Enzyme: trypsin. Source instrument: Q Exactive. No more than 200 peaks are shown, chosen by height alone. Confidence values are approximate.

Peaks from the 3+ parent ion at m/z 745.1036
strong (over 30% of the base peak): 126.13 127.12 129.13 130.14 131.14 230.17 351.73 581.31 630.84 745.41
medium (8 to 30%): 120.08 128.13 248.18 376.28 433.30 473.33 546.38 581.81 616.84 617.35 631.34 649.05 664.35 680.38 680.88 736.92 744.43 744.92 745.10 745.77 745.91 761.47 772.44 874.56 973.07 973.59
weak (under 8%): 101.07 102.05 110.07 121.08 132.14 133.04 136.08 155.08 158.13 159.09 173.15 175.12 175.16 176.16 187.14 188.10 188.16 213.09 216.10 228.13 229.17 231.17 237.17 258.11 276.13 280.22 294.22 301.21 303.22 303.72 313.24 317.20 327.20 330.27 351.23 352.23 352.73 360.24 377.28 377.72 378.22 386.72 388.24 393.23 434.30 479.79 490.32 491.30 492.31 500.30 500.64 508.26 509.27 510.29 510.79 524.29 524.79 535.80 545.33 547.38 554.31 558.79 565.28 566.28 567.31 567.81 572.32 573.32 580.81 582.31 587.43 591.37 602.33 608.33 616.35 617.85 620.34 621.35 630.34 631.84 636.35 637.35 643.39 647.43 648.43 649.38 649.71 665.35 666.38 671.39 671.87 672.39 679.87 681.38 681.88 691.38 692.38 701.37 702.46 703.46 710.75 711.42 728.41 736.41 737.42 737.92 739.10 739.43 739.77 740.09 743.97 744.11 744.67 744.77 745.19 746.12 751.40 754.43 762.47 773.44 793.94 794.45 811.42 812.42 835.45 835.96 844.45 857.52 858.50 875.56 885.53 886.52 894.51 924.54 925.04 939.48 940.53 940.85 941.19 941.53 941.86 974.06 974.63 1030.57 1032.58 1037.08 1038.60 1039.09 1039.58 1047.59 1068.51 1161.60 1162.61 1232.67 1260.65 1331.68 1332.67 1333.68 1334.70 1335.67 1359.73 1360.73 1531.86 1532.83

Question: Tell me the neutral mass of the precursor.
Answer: That works out to 2232.289 Da: (m/z − 1.00728) × 3.

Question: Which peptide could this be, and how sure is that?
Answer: [TMT6plex]-K[TMT6plex]N[Deamidated]GGAC[Carbamidomethyl]NVVINTLGK[TMT6plex] (confident)

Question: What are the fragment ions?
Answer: 126.13 -> reporter ion; 127.12 -> reporter ion; 128.13 -> reporter ion; 129.13 -> reporter ion; 130.14 -> reporter ion; 131.14 -> reporter ion; 132.14 -> reporter ion isotope; 133.04 -> immonium C(cam); 188.10 -> int. NT-CO; 216.10 -> int. NT; 228.13 -> int. IN; 230.17 -> cleaved tag; 231.17 -> cleaved tag isotope; 294.22 -> b1++; 351.73 -> b2++; 352.23 -> b2++ isotope; 352.73 -> b2++ 2nd isotope; 376.28 -> y1+; 377.28 -> y1+ isotope; 433.30 -> y2+; 434.30 -> y2+ isotope; 524.29 -> b6++; 524.79 -> b6++ isotope; 546.38 -> y3+; 547.38 -> y3+ isotope; 581.31 -> b7++; 581.81 -> b7++ isotope; 582.31 -> b7++ 2nd isotope; 587.43 -> b1+; 630.84 -> b8++; 631.34 -> b8++ isotope; 631.84 -> b8++ 2nd isotope; 647.43 -> y4+; 648.43 -> y4+ isotope; 671.87 -> b9-NH3++; 680.38 -> b9++; 680.88 -> b9++ isotope; 681.38 -> b9++ 2nd isotope; 681.88 -> b9++ 3rd isotope; 702.46 -> b2+; 703.46 -> b2+ isotope; 728.41 -> b10-NH3++; 736.92 -> b10++; 737.42 -> b10++ isotope; 737.92 -> b10++ 2nd isotope; 739.10 -> p-H2O+++; 739.43 -> p-NH3+++; 739.77 -> p-NH3+++ isotope; 740.09 -> p-NH3+++ 2nd isotope; 745.10 -> p+++; 761.47 -> y5+; 762.47 -> y5+ isotope; 793.94 -> b11++; 794.45 -> b11++ isotope; 835.45 -> b12-H2O++; 835.96 -> b12-H2O++ isotope; 844.45 -> b12++; 857.52 -> y6-NH3+; 874.56 -> y6+; 875.56 -> y6+ isotope; 1161.60 -> b7+; 1162.61 -> b7+ isotope; 1359.73 -> b9+; 1360.73 -> b9+ isotope; 1531.86 -> y13+

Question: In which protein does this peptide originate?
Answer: Polymeric immunoglobulin receptor (PIGR, P81265), residues 274 to 288.